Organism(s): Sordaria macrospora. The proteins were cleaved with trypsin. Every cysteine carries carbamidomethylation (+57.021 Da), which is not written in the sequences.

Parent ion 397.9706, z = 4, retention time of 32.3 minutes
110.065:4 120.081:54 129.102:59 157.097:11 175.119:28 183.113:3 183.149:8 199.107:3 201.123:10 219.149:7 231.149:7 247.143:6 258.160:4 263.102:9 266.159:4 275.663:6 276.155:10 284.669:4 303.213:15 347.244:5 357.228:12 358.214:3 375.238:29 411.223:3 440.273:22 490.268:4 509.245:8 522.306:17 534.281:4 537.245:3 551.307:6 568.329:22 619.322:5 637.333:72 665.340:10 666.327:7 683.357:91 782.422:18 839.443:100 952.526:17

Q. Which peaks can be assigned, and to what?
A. 120.081 (Imm-F), 129.102 (internal GV-CO), 157.097 (internal GV), 175.119 (y1), 219.149 (internal FV-CO), 247.143 (internal FV), 258.160 (b2-H2O), 263.102 (internal FD), 266.159 (internal HK), 276.155 (y4-NH3²⁺), 284.669 (y4²⁺), 303.213 (y2), 347.244 (a3), 357.228 (b3-H2O), 358.214 (b3-NH3), 375.238 (b3), 411.223 (y7-H2O²⁺), 440.273 (y3), 509.245 (internal DQHK), 522.306 (b4), 534.281 (y9²⁺), 551.307 (y4-NH3), 568.329 (y4), 619.322 (b5-H2O), 637.333 (b5), 665.340 (y5-H2O), 666.327 (y5-NH3), 683.357 (y5), 782.422 (y6), 839.443 (y7), 952.526 (y8)

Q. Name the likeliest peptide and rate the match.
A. KFVFDLGVDQHKR (confidence 99%)

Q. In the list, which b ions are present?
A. b3, b4 and b5.

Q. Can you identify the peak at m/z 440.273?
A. You are looking at y3 at m/z 440.273, which corresponds to the last 3 residues (HKR), charge 1+.